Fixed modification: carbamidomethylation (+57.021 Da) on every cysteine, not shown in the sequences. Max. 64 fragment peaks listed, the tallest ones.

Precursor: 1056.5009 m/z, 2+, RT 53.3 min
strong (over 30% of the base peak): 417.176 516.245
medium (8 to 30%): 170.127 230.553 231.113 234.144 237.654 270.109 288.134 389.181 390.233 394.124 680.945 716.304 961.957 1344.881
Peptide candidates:
- (+26)-FGGEVMSLTQAQNDAFGVSK [40%]
Assigned peaks: 417.176 is b4+, 516.245 is b5+, 234.144 is y2+, 390.233 is y4+, 288.134 is b3+, 231.113 is b2+, 389.181 is a4+, 716.304 is b7-H2O+

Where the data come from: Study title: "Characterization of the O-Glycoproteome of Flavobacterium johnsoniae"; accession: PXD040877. This sample is of Flavobacterium johnsoniae UW101 origin. Sample conditions: strain: UW101; extract: SDS-PAGE gel bands, trypsin digest. The proteins were cleaved with trypsin. Which instrument? Orbitrap Fusion Lumos.